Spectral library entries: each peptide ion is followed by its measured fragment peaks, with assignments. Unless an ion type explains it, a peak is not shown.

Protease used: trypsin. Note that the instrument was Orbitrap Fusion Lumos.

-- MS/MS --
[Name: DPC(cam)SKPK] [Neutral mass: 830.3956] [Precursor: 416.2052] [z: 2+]
|MZ|I [%]|Ion|
|---:|---:|---:|
|101.11|10|Imm-K|
|129.10|89|y1-H2O|
|130.09|8|y1-NH3|
|147.11|13|y1|
|185.09|27|a2|
|226.15|33|y2-H2O|
|244.16|39|y2|
|349.69|21|y6-H2O 2+|
|459.29|21|y4|
|619.32|66|y5|
|716.37|100|y6|
Confidence: confident, 99%